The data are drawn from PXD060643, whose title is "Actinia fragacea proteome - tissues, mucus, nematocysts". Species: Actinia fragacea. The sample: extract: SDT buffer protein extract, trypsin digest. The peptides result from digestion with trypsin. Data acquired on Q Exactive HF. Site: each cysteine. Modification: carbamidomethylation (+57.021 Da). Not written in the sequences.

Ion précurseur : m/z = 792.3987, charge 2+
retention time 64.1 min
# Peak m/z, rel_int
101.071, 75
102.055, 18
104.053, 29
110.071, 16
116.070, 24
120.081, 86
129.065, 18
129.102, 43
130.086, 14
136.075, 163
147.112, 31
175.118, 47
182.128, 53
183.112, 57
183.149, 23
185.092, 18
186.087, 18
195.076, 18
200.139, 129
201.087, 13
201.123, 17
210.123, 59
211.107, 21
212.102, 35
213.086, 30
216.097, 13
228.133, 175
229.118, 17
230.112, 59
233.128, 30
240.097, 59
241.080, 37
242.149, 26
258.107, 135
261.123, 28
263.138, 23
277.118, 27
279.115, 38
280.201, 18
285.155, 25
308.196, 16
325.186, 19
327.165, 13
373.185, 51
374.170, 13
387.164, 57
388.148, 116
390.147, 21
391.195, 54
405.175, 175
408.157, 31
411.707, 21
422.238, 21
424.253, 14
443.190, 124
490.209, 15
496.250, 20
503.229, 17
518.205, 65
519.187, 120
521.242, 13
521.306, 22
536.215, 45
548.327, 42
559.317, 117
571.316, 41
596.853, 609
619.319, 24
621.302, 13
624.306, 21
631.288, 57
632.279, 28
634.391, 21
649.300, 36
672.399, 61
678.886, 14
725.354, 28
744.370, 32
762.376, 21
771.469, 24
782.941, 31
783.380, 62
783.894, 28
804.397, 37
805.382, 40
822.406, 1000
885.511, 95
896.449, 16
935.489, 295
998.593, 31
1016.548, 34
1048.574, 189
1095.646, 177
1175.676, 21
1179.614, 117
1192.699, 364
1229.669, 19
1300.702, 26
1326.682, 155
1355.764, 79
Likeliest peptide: QEFMLLPTGASSFR
Conf.: secure, 99%
Elemental formula: C71H110N18O21S
Theoretical neutral mass: 1582.7814 Da
Explained intensity: 49%
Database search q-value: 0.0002
Source protein: Enolase (LOC116297526, A0A6P8I1G4)
Position in protein: 212-225
Residues the ladder does not order: Q1-E2, G9-A10, S11-F13
Fragment matches:
mz,ion
101.071,a1
102.055,imm E
104.053,imm M
120.081,imm F
129.065,int. GA
175.118,y1
216.097,int. GAS
230.112,a2
240.097,b2-H2O
241.080,b2-NH3
258.107,b2
277.118,int. EF
279.115,int. FM
327.165,int. PTGA
387.164,b3-H2O
388.148,b3-NH3
390.147,int. EFM-H2O
405.175,b3
408.157,int. EFM
411.707,y8^2+
496.250,y4
518.205,b4-H2O
519.187,b4-NH3
521.242,int. EFML
536.215,b4
621.302,a5
624.306,y6
631.288,b5-H2O
649.300,b5
725.354,y7
744.370,b6-H2O
762.376,b6
804.397,y8-H2O
805.382,y8-NH3
822.406,y8
935.489,y9
1048.574,y10
1179.614,y11
1326.682,y12